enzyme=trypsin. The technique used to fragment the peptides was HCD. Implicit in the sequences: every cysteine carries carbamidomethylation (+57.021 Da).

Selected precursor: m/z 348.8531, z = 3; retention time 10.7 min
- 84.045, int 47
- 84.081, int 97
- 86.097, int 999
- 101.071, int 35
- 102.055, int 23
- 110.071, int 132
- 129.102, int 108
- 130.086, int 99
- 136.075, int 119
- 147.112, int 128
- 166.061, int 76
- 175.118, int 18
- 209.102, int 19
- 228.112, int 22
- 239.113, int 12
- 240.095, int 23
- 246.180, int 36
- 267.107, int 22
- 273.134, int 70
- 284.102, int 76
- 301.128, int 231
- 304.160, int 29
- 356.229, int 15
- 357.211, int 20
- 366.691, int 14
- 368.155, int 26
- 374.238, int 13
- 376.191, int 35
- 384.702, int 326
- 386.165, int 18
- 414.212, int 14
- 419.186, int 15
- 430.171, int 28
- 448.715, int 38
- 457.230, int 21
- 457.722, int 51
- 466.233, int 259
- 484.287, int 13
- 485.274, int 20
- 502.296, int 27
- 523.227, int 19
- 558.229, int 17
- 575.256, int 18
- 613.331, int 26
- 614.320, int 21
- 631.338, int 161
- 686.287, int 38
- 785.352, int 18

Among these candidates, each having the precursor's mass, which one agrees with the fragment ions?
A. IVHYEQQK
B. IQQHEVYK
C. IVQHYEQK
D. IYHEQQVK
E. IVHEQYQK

D, namely IYHEQQVK. Matched b and y ions stand at 2 for A, 2 for B, 2 for C, 8 for D and 3 for E.

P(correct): 0.99
Marked peaks:
84.045 imm. E-H2O
84.081 imm. K-NH3
86.097 imm. L/I
101.071 imm. Q
102.055 imm. E
110.071 imm. H
129.102 y1-H2O
130.086 y1-NH3
136.075 imm. Y
147.112 y1
239.113 internal HE-CO
246.180 y2
267.107 internal HE
273.134 internal YH-CO
301.128 internal YH
356.229 y3-H2O
357.211 y3-NH3
368.155 internal EQQ-H2O
374.238 y3
376.191 y6-NH3²⁺
384.702 y6²⁺
386.165 internal EQQ
414.212 b3
430.171 internal YHE
457.230 y7-H2O²⁺
457.722 y7-NH3²⁺
466.233 y7²⁺
484.287 y4-H2O
485.274 y4-NH3
502.296 y4
523.227 internal HEQQ
558.229 internal YHEQ
613.331 y5-H2O
631.338 y5